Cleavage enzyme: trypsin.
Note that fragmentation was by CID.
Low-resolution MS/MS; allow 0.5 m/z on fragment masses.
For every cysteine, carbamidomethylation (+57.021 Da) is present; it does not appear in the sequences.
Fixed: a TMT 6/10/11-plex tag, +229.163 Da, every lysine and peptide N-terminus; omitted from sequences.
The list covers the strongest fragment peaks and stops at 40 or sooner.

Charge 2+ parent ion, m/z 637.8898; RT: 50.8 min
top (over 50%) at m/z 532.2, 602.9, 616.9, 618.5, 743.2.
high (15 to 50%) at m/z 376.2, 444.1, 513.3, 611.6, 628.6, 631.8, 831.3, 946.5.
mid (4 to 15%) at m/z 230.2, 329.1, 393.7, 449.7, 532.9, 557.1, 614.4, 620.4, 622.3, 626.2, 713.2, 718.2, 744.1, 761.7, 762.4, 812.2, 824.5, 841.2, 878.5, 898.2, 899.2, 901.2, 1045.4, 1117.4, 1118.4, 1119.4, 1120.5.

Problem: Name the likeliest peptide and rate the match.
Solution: VDIADGVK
Confidence in the match: almost certain
Other contenders: none found

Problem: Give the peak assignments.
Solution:
y3: 532.2
b5: 743.2
precursor-18(2+): 628.6
y6: 831.3
b2: 444.1
y1: 376.2
y7: 946.5
y5: 718.2
b7: 899.2
b3: 557.1
b5+i: 744.1
b1: 329.1

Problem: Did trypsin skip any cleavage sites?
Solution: None.